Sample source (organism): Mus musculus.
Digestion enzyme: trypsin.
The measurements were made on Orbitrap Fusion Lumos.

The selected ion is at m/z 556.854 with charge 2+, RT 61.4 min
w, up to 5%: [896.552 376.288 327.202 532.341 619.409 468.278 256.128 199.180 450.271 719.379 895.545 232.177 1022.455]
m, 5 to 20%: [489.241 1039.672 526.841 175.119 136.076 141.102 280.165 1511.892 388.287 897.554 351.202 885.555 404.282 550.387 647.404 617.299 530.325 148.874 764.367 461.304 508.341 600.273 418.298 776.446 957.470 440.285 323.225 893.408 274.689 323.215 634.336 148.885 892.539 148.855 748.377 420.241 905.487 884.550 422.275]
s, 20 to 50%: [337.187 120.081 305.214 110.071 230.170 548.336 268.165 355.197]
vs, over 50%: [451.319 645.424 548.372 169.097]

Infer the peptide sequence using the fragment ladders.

The precursor, m/z 556.854 with charge state 2+, has neutral mass 1111.693 Da.

y ladder, read from the C-terminal end, beginning with water plus a proton (19.018):
y1 451.319: +432.301 = K(+304.21)
y2 548.372: +97.053 = P
y3 645.424: +97.052 = P
MH+ minus the last y ion: 467.28 = residues not identified by this step

b series read N-terminus first; origin at a proton (1.007):
b2 169.097: +168.090 = a mass that would fit A + P
b3 268.165: +99.068 = V
b4 355.197: +87.032 = S
b5 468.278: +113.081 = L/I
Gap from the last b ion to MH+ - H2O: 626.41 = residues not identified by this step

These steps get as far as (168.090 Da)VSLPPK(tmtpro), leaving the gaps open. I and L are not distinguished.

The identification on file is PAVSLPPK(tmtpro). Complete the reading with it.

The gap of 168.090 is PA, calculated 168.090.
The peptide's calculated mass is 1111.693 Da.

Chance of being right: 0.99
Fragment ions: {"141.102": "a2", "169.097": "b2", "268.165": "b3", "305.214": "whole tag", "327.202": "a4", "337.187": "b4-H2O", "355.197": "b4", "440.285": "a5", "450.271": "b5-H2O", "451.319": "y1", "468.278": "b5", "548.336": "precursor-NH3++", "548.372": "y2", "645.424": "y3"}